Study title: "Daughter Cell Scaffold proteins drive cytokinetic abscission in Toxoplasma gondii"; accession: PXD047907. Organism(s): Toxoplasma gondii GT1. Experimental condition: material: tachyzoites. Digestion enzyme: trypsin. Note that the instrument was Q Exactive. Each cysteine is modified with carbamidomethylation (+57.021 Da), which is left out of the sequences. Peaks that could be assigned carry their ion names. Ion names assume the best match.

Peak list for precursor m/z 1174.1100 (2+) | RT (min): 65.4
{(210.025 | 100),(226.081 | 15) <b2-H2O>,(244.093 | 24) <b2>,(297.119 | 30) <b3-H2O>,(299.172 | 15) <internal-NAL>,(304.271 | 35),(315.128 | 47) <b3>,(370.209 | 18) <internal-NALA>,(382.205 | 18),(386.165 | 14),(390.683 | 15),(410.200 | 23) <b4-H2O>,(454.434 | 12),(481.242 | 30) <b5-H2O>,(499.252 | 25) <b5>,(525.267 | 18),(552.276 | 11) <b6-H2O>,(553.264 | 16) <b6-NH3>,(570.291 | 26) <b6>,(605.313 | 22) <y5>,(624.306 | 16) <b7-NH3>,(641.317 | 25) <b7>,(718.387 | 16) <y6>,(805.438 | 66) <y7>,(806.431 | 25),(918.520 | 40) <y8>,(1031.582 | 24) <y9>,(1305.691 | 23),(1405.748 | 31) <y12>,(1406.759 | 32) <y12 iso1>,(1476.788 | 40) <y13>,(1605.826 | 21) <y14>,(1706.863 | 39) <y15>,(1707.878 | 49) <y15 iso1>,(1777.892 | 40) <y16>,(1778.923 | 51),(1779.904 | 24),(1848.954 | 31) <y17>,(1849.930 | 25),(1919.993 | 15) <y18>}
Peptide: ENALAAATEATCILLSIDETIK
Posterior probability: 0.99
Mods: only the fixed ones
Chemical formula: C100H171N25O37S
Calculated monoisotopic mass: 2346.1988 Da
Share of listed intensity explained: 69%
Backbone bonds with an ion: 14 of 21
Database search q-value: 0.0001
Protein match: T-complex protein 1 subunit eta (TGGT1_297500, S7UKY6)
Protein positions: 505-526
Species: Toxoplasma gondii
Observed mass: 2346.205 Da